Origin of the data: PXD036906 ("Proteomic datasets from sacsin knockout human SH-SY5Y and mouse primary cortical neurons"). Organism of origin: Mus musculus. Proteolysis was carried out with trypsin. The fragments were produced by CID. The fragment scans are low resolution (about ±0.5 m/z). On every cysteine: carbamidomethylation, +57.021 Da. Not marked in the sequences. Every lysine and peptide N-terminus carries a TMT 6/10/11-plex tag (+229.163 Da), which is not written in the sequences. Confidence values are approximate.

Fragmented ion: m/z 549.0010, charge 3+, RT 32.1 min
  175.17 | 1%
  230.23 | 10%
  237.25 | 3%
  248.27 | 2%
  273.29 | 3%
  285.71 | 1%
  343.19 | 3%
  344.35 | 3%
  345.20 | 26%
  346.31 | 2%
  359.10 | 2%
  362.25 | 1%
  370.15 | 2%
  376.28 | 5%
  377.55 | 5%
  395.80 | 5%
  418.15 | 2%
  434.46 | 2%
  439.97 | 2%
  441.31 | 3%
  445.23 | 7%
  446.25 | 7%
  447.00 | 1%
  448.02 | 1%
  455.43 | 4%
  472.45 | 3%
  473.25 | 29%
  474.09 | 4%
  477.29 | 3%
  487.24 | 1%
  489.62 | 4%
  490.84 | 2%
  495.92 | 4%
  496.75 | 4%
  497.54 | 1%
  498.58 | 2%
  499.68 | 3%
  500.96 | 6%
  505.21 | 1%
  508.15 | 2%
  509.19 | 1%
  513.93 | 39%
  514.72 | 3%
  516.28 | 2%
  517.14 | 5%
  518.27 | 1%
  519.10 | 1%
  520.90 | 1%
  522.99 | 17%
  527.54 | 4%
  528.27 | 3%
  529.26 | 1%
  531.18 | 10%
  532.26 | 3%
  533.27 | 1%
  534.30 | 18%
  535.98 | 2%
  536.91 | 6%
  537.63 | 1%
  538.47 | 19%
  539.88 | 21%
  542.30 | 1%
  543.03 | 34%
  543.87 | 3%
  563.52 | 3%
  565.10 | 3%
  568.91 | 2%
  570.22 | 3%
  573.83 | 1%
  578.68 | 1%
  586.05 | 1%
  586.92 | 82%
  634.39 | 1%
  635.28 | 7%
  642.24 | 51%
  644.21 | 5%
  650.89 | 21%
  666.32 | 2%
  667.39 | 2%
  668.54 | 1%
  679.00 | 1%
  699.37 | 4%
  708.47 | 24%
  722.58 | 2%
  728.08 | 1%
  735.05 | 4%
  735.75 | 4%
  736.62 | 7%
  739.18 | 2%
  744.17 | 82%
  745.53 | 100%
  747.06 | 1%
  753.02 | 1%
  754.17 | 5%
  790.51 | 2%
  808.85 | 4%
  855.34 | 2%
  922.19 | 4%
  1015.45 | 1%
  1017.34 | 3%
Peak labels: 376.28 -> y1 | 538.47 -> y6^2 | 586.92 -> y7^2 | 650.89 -> y8^2 | 345.20 -> b1 | 473.25 -> b2 | 570.22 -> b3 | 855.34 -> b6 | 445.23 -> a2 | 543.03 -> prec-H2O^3 | 474.09 -> b2 13C
Best candidate: DQPPSTGKK
Estimated confidence: very strong
Elemental formula: C64[13C]12H128N15[15N]3O21; Precursor mass error: -0.2 ppm; Intensity explained: 29%; Bond coverage: 5 of 8; From protein: Myb-binding protein 1A (Mybbp1a, Q7TPV4); Residues: 1215-1223; Species: Mus musculus